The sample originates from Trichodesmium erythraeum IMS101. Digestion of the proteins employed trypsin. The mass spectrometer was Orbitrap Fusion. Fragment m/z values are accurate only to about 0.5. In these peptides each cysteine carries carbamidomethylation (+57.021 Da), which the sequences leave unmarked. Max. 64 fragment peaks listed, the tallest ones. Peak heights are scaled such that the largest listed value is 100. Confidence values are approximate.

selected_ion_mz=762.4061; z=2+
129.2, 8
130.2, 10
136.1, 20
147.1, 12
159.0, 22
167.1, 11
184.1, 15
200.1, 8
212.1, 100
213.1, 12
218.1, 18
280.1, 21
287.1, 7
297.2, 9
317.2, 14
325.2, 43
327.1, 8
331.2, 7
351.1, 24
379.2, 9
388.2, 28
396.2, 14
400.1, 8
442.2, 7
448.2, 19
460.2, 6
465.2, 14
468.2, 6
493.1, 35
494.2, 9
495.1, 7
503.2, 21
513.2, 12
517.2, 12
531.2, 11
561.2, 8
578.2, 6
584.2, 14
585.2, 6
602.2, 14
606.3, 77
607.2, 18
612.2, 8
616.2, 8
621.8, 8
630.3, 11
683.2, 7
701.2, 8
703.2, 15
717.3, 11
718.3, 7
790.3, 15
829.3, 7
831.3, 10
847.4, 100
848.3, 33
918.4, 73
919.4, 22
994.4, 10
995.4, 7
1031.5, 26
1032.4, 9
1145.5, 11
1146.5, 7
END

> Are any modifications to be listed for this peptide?
Yes, this peptide has cyclisation to pyroglutamate on the N-terminus.

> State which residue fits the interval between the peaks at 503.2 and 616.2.
The peaks are 113.0 apart, matching leucine or isoleucine (L/I) with residue mass 113.1.

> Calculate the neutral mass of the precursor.
Take the m/z, subtract 1.00728, multiply what remains by 2, and you get 1522.798 Da.

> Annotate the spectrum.
129.2 (y1-H2O), 147.1 (y1), 200.1 (y2-H2O), 218.1 (y2), 317.2 (y3), 351.1 (a4), 379.2 (b4), 388.2 (y4), 460.2 (y10++), 465.2 (a5), 493.1 (b5), 494.2 (b5 isotope), 503.2 (y5), 578.2 (a6), 606.3 (b6), 607.2 (b6 isotope), 616.2 (y6), 621.8 (y13++), 703.2 (y7), 717.3 (b8-NH3), 718.3 (b8-NH3 isotope), 790.3 (y8), 829.3 (y9-H2O), 847.4 (y9), 848.3 (y9 isotope), 918.4 (y10), 919.4 (y10 isotope), 1031.5 (y11), 1032.4 (y11 isotope), 1145.5 (y12), 1146.5 (y12 isotope)

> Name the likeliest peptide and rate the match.
  [Gln->pyro-Glu]-QGLPNLAGSSIDAVAK	confident

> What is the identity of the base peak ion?
For m/z 847.4, the assignment is y9: the last 9 residues (GSSIDAVAK), charge 1+.

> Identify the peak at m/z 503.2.
The peak at m/z 503.2 belongs to y5, i.e. the last 5 residues (DAVAK), charge 1+.

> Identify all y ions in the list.
y1, y2, y3, y4, y5, y6, y7, y8, y9, y10, y11, y12 and y13.

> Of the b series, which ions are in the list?
b4, b5 and b6.